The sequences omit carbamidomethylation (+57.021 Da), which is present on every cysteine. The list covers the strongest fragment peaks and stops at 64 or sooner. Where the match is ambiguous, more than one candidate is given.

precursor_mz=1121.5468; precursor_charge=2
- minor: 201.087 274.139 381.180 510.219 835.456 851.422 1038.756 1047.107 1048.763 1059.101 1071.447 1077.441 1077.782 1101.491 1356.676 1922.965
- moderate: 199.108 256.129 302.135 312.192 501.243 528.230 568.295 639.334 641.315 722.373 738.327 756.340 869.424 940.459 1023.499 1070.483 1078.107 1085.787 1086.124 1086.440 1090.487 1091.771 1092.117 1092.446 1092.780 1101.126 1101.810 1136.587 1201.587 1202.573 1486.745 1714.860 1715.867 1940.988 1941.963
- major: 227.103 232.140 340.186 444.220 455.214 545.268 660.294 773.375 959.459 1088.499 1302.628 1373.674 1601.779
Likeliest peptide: (fo)-TATPEIDLATLEWIDTPDGR (tentative, 60%); or T(fo)ATPEIDLATLEWIDTPDGR (doubtful, 5%)
Positional isomers that this scan does not fully resolve.
Neutral mass: 2241.079 Da
Annotation (best match): {"y(2)": 232.140, "y(4)": 444.220, "y(5)": 545.268, "y(6)": 660.294, "y(7)": 773.375, "y(8)": 959.459, "y(9)": 1088.499, "y(10)": 1201.587, "y(11)": 1302.628, "y(12)": 1373.674, "y(13)": 1486.745, "y(14)": 1601.779, "y(15)": 1714.860, "b(2)": 201.087, "b(3)": 302.135, "b(5)": 528.230, "b(6)": 641.315, "b(7)": 756.340, "b(8)": 869.424, "b(9)": 940.459, "y(9)-H2O": 1070.483, "y(17)-H2O": 1922.965, "b(4)-H2O": 381.180, "b(5)-H2O": 510.219, "b(7)-H2O": 738.327, "b(8)-H2O": 851.422, "b(10)-H2O": 1023.499, "b(11)-H2O": 1136.587, "a(3)": 274.139, "int. TP": 199.108, "int. PE": 227.103, "int. PEI": 340.186, "int. PEID": 455.214, "int. PEIDL": 568.295, "int. PEIDLA": 639.334, "y(15) iso1": 1715.867}

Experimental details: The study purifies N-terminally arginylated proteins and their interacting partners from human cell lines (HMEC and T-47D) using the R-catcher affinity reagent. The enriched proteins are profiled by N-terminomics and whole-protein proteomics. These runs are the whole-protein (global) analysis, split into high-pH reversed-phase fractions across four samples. Experimental condition: organism: Homo sapiens; material: cell line lysate, R-catcher-enriched proteins; treatment: R-catcher pull-down (N-terminal arginylation binder); extract: whole-protein tryptic digest, high-pH RPLC fractionated; fraction: high-pH fraction 02. Enzymatic digestion was performed using trypsin. Peptides were fragmented with HCD and the spectra were recorded on Q Exactive.